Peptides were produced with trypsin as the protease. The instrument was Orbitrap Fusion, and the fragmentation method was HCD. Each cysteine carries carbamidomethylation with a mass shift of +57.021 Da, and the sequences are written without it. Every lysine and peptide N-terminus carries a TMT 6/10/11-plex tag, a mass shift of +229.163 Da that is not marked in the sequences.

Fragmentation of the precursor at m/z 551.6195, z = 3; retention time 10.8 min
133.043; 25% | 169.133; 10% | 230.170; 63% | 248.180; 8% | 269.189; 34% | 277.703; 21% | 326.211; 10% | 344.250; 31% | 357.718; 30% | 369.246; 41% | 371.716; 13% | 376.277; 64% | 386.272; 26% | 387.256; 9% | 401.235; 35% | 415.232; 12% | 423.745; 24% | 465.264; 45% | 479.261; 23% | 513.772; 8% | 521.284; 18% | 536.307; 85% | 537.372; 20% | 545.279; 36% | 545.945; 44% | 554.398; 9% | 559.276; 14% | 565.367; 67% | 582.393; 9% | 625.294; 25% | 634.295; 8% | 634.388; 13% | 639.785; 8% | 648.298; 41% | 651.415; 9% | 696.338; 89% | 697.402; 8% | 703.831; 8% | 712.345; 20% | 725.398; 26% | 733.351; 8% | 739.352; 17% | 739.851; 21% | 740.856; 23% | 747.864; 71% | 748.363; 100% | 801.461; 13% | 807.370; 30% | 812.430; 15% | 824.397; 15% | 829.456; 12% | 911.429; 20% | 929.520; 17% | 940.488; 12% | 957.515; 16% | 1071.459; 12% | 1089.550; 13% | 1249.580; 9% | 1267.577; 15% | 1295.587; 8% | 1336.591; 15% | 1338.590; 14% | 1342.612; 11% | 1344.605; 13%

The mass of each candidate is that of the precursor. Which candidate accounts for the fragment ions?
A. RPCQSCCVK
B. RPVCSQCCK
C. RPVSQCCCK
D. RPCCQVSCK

B

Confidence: 99%
Fragment ions: 133.043 -> immonium C(cam), 230.170 -> whole tag, 371.716 -> b4++, 376.277 -> y1, 386.272 -> b1, 415.232 -> b5++, 479.261 -> b6++, 536.307 -> y2, 545.945 -> precursor-NH3+++, 554.398 -> a3, 559.276 -> b7++, 565.367 -> b3-NH3, 582.393 -> b3, 625.294 -> y8-H2O++, 634.295 -> y8++, 696.338 -> y3, 725.398 -> b4-NH3, 801.461 -> a5, 807.370 -> y4-NH3, 812.430 -> b5-NH3, 824.397 -> y4, 829.456 -> b5, 911.429 -> y5, 929.520 -> a6, 940.488 -> b6-NH3, 957.515 -> b6, 1071.459 -> y6, 1249.580 -> y8-H2O, 1267.577 -> y8